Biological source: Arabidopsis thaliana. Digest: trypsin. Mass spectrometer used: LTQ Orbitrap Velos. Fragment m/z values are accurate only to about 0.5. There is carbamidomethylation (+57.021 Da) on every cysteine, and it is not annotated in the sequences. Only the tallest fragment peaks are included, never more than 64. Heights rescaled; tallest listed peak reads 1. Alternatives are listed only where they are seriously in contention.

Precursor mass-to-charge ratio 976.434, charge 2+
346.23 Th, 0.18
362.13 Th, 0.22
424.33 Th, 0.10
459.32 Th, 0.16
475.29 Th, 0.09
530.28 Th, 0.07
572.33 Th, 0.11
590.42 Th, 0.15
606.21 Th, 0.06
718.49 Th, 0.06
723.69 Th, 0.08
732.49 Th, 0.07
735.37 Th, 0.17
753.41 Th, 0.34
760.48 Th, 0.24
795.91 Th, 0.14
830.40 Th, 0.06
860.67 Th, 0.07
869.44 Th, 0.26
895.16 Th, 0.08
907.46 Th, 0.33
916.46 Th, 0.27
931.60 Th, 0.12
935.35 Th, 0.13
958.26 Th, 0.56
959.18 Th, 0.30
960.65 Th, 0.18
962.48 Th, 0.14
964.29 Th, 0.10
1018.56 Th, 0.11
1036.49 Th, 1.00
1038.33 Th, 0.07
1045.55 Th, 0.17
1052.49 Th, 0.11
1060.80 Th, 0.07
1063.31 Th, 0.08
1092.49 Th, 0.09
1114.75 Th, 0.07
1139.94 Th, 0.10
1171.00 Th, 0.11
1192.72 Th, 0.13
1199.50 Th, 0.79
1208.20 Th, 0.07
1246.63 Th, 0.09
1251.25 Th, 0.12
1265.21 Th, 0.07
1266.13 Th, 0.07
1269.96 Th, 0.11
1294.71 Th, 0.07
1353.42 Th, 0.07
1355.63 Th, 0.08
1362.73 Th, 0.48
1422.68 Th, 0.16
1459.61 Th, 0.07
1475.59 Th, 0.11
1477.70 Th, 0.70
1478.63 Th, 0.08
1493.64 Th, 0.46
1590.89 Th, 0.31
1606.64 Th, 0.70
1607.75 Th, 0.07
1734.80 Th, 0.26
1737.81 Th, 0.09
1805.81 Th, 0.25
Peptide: (+42.01)-TAFIDYYEM(+15.99)DDALQAK - probable
PTMs: acetylation on the N-terminus and oxidation on M9; Elemental formula: C87H126N18O31S; Theoretical neutral mass: 1950.8557 Da; Intensity explained: 70%; Observed mass: 1950.853 Da; Stretches of unproven order: T1-A2
Annotation:
346.23 Th, 0.18 <y3>
362.13 Th, 0.22 <b3>
424.33 Th, 0.10 <?>
459.32 Th, 0.16 <y4>
475.29 Th, 0.09 <b4>
530.28 Th, 0.07 <y5>
572.33 Th, 0.11 <b5-H2O>
590.42 Th, 0.15 <b5>
606.21 Th, 0.06 <?>
718.49 Th, 0.06 <?>
723.69 Th, 0.08 <?>
732.49 Th, 0.07 <?>
735.37 Th, 0.17 <b6-H2O>
753.41 Th, 0.34 <b6>
760.48 Th, 0.24 <y7>
795.91 Th, 0.14 <y13 2+>
830.40 Th, 0.06 <?>
860.67 Th, 0.07 <y14-H2O 2+>
869.44 Th, 0.26 <y14 2+>
895.16 Th, 0.08 <?>
907.46 Th, 0.33 <y8>
916.46 Th, 0.27 <b7>
931.60 Th, 0.12 <?>
935.35 Th, 0.13 <?>
958.26 Th, 0.56 <?>
959.18 Th, 0.30 <?>
960.65 Th, 0.18 <?>
962.48 Th, 0.14 <?>
964.29 Th, 0.10 <?>
1018.56 Th, 0.11 <y9-H2O>
1036.49 Th, 1.00 <y9>
1038.33 Th, 0.07 <?>
1045.55 Th, 0.17 <b8>
1052.49 Th, 0.11 <?>
1060.80 Th, 0.07 <?>
1063.31 Th, 0.08 <?>
1092.49 Th, 0.09 <?>
1114.75 Th, 0.07 <?>
1139.94 Th, 0.10 <?>
1171.00 Th, 0.11 <?>
1192.72 Th, 0.13 <?>
1199.50 Th, 0.79 <y10>
1208.20 Th, 0.07 <?>
1246.63 Th, 0.09 <?>
1251.25 Th, 0.12 <?>
1265.21 Th, 0.07 <?>
1266.13 Th, 0.07 <?>
1269.96 Th, 0.11 <?>
1294.71 Th, 0.07 <?>
1353.42 Th, 0.07 <?>
1355.63 Th, 0.08 <?>
1362.73 Th, 0.48 <y11>
1422.68 Th, 0.16 <b11>
1459.61 Th, 0.07 <y12-H2O>
1475.59 Th, 0.11 <b12-H2O>
1477.70 Th, 0.70 <y12>
1478.63 Th, 0.08 <y12 isotope>
1493.64 Th, 0.46 <b12>
1590.89 Th, 0.31 <y13>
1606.64 Th, 0.70 <b13>
1607.75 Th, 0.07 <b13 isotope>
1734.80 Th, 0.26 <b14>
1737.81 Th, 0.09 <y14>
1805.81 Th, 0.25 <b15>